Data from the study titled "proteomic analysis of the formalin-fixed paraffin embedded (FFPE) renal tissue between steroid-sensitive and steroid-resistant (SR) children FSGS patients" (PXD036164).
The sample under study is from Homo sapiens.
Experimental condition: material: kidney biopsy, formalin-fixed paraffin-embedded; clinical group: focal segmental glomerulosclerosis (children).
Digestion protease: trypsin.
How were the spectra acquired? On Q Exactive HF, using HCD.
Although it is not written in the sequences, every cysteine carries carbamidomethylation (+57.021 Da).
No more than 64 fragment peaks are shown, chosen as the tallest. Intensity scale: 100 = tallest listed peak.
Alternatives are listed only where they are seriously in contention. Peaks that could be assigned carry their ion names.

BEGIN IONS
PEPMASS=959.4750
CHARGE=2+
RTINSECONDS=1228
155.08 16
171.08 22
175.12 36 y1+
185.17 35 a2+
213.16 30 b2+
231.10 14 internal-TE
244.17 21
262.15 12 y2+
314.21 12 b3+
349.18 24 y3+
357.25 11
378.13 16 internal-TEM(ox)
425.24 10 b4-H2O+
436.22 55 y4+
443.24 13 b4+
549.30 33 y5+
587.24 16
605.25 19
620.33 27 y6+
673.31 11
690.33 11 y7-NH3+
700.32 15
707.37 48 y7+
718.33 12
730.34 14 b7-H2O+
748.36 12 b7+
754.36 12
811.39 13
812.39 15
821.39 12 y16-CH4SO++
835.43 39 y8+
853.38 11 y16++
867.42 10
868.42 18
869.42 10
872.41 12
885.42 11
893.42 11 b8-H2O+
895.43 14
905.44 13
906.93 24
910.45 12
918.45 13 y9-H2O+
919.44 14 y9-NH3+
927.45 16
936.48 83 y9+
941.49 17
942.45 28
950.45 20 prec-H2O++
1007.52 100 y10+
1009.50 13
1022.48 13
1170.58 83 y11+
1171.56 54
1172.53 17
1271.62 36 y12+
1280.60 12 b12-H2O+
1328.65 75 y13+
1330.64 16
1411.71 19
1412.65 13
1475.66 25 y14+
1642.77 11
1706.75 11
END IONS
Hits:
1. LVTEM(ox)GTYATQSALSSSR: 99%
Mods: oxidation on M5; Elemental formula: C79H132N22O31S; Matched intensity: 64%; Backbone bonds with an ion: 16 of 17; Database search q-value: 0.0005; Protein match: Coatomer subunit beta (COPB1, P53618); Stretches of unproven order: L1-V2